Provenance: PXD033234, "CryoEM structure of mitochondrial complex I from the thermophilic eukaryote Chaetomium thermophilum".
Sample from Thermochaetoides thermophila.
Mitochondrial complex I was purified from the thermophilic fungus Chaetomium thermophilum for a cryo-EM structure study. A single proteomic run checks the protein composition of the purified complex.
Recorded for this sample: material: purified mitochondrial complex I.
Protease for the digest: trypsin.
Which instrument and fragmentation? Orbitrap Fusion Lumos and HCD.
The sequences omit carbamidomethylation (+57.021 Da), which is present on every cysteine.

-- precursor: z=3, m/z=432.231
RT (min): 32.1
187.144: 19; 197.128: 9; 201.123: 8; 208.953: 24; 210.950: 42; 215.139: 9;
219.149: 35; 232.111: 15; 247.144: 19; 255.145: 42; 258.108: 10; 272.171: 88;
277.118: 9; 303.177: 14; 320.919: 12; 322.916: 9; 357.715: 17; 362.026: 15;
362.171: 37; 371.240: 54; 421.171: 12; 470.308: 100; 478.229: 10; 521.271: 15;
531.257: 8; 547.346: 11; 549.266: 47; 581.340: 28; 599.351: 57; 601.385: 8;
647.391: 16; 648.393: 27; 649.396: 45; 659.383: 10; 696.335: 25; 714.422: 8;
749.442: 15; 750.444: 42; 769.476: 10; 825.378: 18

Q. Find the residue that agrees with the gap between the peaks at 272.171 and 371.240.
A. With a residue mass of 99.068, valine (V) matches the gap of 99.069.

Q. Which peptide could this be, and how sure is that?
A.
  KYGEAFEVVPR (99%)

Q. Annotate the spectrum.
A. 470.308 y4+, 272.171 y2+, 599.351 y5+, 371.240 y3+, 549.266 b5+, 255.145 y2-NH3+, 581.340 y5-H2O+, 696.335 b6+, 825.378 b7+, 521.271 a5+, 421.171 int(YGEA), 258.108 int(GEA), 478.229 b4+, 277.118 int(FE), 197.128 int(VP), 531.257 b5-H2O+

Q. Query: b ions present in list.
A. b4, b5, b6 and b7.